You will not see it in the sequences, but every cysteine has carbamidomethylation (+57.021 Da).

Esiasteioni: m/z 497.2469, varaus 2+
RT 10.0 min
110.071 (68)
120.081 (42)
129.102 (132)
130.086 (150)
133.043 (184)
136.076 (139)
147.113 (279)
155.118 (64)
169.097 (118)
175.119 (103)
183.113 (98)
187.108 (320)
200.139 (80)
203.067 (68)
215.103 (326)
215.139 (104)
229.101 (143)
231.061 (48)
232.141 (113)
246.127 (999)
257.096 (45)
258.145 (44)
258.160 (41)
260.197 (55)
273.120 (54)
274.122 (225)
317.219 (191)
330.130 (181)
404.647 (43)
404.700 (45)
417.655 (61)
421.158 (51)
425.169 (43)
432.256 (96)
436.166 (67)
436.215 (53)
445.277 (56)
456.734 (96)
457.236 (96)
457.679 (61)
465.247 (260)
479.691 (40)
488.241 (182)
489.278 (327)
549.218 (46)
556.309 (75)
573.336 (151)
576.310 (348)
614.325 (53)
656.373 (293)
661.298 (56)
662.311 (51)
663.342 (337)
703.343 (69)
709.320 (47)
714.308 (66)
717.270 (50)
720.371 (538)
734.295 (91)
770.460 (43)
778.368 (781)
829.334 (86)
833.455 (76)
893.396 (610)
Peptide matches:
1) CLM[Oxidation]QQGIK (firm, 99%)
Modifications: oxidation on M3; Molecular formula: C40H72N12O13S2; Share of listed intensity explained: 42%; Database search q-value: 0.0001; Species: Homo sapiens; Neutral mass: 992.479 Da; Order not fixed by the main ion series: none
Assignments:
- 147.11: y1
- 260.20: y2
- 317.22: y3
- 445.28: y4
- 573.34: y5
- 720.37: y6
- 833.46: y7
- 274.12: b2
- 421.16: b3
- 549.22: b4
- 734.30: b6
- 129.10: y1-H2O
- 130.09: y1-NH3
- 556.31: y5-NH3
- 656.37: y6-CH4SO
- 703.34: y6-NH3
- 717.27: b6-NH3
- 133.04: a1
- 246.13: a2
- 465.25: precursor-CH4SO++
- 488.24: precursor-H2O++
Probably co-isolated: VDDSSGSIGR (2+), giving y1 175.12, b2 215.10, y2 232.14, b3 330.13, y4 432.26, y5 489.28, y6 576.31, y7 663.34, y8 778.37, y9 893.40

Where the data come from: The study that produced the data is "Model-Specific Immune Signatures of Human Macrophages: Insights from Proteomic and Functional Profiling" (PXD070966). This sample is of Homo sapiens origin. Experimental condition: material: PBMC-derived macrophages; treatment: untreated; time: 48 h; medium: RPMI-1640 with 5% human serum and M-CSF. Proteolysis: trypsin. Recorded with HCD fragmentation (instrument: Orbitrap Exploris 480).